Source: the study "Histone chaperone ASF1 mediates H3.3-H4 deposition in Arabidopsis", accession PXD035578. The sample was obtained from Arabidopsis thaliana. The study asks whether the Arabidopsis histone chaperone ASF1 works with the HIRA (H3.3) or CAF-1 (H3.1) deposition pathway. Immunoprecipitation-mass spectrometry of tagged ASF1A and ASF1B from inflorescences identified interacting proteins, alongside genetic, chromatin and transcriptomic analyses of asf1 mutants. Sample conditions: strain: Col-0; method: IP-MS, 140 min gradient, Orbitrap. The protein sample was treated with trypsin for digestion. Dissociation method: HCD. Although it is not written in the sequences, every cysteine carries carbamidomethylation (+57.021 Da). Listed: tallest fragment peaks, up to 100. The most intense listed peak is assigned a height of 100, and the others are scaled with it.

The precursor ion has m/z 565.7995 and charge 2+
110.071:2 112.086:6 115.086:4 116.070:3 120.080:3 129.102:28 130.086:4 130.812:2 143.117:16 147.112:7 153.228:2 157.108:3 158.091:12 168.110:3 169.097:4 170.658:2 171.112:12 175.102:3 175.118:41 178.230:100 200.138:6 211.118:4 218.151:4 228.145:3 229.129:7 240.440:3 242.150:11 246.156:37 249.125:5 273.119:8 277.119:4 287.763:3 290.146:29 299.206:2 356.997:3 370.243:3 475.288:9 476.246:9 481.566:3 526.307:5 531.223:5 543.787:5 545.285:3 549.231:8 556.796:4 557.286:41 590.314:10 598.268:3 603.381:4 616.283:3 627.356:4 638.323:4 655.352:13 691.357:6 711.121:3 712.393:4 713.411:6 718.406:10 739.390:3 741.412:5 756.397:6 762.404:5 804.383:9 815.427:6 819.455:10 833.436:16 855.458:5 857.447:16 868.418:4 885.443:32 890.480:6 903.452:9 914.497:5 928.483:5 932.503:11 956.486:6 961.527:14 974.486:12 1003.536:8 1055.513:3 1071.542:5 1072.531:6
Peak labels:
y(1) +R 175.118
y(2) +A 246.156
y(4) +TE 476.246
y(8) 804.383
y(9) +V 903.452
y(10) +A 974.486
b(2) +RA 228.145
b(6) 526.307
b(7) +E 655.352
b(8) +T 756.397
b(9) +E 885.443
b(10) +A 956.486
y(1)-H2O 157.108
y(1)-NH3 158.091
y(2)-NH3 229.129
b(2)-NH3 211.118
b(7)-NH3 638.323
b(9)-NH3 868.418
a(7) 627.356
a(9) 857.447
a(10) 928.483
precursor-H2O(2+) 556.796
precursor-NH3(2+) 557.286
immonium R-NH3 112.086
Likeliest peptide: RAVGAAETEAR
ID confidence: 99%
Mods: none
Mass error: +0.4 ppm
Matched intensity: 38%
Cleavages seen: 8 of 10